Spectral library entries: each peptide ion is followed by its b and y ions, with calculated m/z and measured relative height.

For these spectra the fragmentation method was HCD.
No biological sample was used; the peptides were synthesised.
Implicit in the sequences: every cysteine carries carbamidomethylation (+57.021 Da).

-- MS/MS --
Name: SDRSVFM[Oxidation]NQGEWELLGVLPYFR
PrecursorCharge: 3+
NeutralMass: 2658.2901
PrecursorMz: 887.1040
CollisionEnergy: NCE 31
mass	RelativeIntensity [%]	label
175.119	6	y(1)+
291.655	2	y(4)++
322.187	3	y(2)+
359.167	2	b(3)+
485.251	2	y(3)+
545.268	8	b(5)+
569.751	3	b(10)++
582.303	44	y(4)+
634.272	7	b(11)++
692.336	7	b(6)+
695.388	28	y(5)+
727.312	8	b(12)++
791.833	13	b(13)++
794.456	16	y(6)+
839.372	9	b(7)+
848.375	6	b(14)++
851.477	100	y(7)+
953.415	3	b(8)+
964.561	35	y(8)+
1077.646	14	y(9)+
1081.473	6	b(9)+
1206.688	6	y(10)+
1267.537	13	b(11)+
1392.767	3	y(11)+
1453.616	3	b(12)+

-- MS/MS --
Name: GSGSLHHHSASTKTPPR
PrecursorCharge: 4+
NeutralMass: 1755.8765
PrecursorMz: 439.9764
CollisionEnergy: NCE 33
mass	RelativeIntensity [%]	label
145.061	20	b(2)+
175.119	26	y(1)+
185.116	21	y(3)++
202.082	1	b(3)+
235.640	5	y(4)++
272.172	30	y(2)+
289.114	1	b(4)+
299.687	2	y(5)++
350.211	1	y(6)++
369.224	100	y(3)+
393.727	2	y(7)++
406.883	3	y(11)+++
429.246	1	y(8)++
450.707	3	b(9)++
452.569	9	y(12)+++
470.272	51	y(4)+
472.762	6	y(9)++
486.226	4	b(10)++
519.274	5	y(14)+++
529.742	2	b(11)++
538.282	16	y(15)+++
539.257	3	b(6)+
541.291	17	y(10)++
567.292	2	y(16)+++
598.367	11	y(5)+
609.821	14	y(11)++
644.313	2	b(13)++
676.316	3	b(7)+
678.350	5	y(12)++
699.415	6	y(6)+
734.892	1	y(13)++
786.447	7	y(7)+
813.375	1	b(8)+
857.484	6	y(8)+
944.516	9	y(9)+
1058.476	1	b(11)+
1081.575	3	y(10)+

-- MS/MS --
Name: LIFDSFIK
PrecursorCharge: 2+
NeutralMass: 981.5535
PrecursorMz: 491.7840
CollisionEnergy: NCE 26
mass	RelativeIntensity [%]	label
147.113	2	y(1)+
227.175	20	b(2)+
260.197	2	y(2)+
374.244	1	b(3)+
378.700	2	y(6)++
407.265	1	y(3)+
435.242	2	y(7)++
489.271	1	b(4)+
494.297	5	y(4)+
576.303	1	b(5)+
609.324	6	y(5)+
723.371	1	b(6)+
756.393	100	y(6)+
869.477	10	y(7)+

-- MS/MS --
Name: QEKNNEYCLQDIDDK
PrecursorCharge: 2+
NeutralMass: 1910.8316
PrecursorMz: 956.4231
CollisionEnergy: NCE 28
mass	RelativeIntensity [%]	label
262.140	100	y(2)+
377.167	50	y(3)+
490.251	59	y(4)+
605.278	69	y(5)+
733.336	38	y(6)+
827.872	79	y(13)++
846.420	26	y(7)+
1006.451	46	y(8)+
1169.514	47	y(9)+
1298.557	41	y(10)+
1412.600	38	y(11)+
1526.643	51	y(12)+
1650.706	28	b(13)+

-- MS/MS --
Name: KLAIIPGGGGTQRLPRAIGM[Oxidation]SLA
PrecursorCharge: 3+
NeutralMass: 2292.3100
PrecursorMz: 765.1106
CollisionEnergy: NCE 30
mass	RelativeIntensity [%]	label
203.139	2	y(2)+
242.186	17	b(2)+
313.223	15	b(3)+
426.307	32	b(4)+
494.228	1	y(5)+
539.392	32	b(5)+
829.444	3	y(17)++
834.450	1	y(8)+
877.970	100	y(18)++
931.503	2	y(9)+
934.512	24	y(19)++
991.054	11	y(20)++
1026.573	30	y(21)++
1083.115	11	y(22)++